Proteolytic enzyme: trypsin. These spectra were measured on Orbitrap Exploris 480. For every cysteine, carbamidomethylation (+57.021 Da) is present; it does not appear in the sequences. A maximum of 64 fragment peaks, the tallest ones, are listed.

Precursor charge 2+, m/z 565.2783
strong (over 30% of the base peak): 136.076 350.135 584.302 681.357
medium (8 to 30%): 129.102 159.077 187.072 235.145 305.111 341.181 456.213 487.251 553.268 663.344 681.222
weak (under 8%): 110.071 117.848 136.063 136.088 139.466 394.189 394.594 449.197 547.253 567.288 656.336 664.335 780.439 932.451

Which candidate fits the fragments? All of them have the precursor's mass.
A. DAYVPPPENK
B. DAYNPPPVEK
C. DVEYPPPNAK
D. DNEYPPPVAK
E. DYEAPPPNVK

Answer: A
Compare the matched b and y ions: 7 for A, 3 for B, 0 for C, 0 for D and 0 for E.

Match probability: 0.99
Annotation:
129.102: y1-H2O
136.076: immonium Y
159.077: a2
187.072: b2
341.181: y6²⁺
350.135: b3
449.197: b4
487.251: y4
584.302: y5
663.344: y6-H2O
664.335: y6-NH3
681.357: y6